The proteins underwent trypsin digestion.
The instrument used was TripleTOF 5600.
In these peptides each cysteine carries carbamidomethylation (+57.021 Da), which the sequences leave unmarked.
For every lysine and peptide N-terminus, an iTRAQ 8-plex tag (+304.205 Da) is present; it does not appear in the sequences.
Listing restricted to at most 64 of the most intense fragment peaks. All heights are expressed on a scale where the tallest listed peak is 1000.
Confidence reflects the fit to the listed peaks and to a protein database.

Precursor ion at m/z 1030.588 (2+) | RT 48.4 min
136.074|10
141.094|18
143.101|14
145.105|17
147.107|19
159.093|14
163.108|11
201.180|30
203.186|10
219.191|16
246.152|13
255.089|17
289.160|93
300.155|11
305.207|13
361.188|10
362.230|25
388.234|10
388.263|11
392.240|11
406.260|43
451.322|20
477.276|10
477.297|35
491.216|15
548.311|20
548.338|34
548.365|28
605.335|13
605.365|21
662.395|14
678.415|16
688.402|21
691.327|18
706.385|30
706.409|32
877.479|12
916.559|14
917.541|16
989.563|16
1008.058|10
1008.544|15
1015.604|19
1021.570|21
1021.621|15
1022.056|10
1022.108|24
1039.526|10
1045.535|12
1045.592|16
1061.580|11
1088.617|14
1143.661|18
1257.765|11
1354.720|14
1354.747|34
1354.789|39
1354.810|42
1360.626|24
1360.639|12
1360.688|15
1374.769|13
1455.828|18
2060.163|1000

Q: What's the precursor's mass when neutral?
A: 2059.161 Da; that is (m/z − 1.00728) times 2.

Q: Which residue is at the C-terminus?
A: Arginine (R).

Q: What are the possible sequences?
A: TAAGTPLVQILSLSDGGR - almost certain

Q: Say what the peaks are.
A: 289.160 = y3+, 406.260 = b1+, 477.297 = b2+, 491.216 = y5+, 548.338 = b3+, 605.365 = b4+, 688.402 = b5-H2O+, 691.327 = y7+, 706.409 = b5+, 916.559 = b7+, 1015.604 = b8+, 1021.570 = prec-H2O++, 1022.056 = prec-NH3++, 1143.661 = b9+, 1354.789 = y13+, 1455.828 = y14+, 2060.163 = prec+

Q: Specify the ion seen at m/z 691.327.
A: It is y7+ at m/z 691.327: the last 7 residues (SLSDGGR), charge 1+.